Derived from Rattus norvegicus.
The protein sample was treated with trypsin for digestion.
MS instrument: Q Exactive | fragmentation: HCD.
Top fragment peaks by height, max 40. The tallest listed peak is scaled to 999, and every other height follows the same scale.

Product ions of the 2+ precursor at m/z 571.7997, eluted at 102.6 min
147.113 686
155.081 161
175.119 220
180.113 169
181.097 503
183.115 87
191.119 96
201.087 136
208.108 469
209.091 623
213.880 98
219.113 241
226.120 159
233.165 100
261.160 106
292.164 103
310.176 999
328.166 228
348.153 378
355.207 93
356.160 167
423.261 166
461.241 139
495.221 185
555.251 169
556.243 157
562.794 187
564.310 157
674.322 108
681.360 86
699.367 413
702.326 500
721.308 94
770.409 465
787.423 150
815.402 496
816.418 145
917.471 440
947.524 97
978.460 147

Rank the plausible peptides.
QPFAEFIYK (high, 99%)

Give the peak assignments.
y1 = 147.113, y2 = 310.176, y3 = 423.261, y5 = 699.367, y6 = 770.409, y7 = 917.471, b2 = 226.120, y2-H2O = 292.164, y5-H2O = 681.360, b2-H2O = 208.108, b2-NH3 = 209.091, b3-NH3 = 356.160, b5-H2O = 555.251, b5-NH3 = 556.243, b6-H2O = 702.326, b7-H2O = 815.402, precursor-H2O^2+ = 562.794, internal FA-CO = 191.119, internal AE = 201.087, internal FA = 219.113, internal FI-CO = 233.165, internal FI = 261.160, internal FAE = 348.153, internal AEFI = 461.241, internal FAEF = 495.221

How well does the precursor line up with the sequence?
The expected m/z is 571.7977, making the error +3.5 ppm.

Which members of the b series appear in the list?
b2.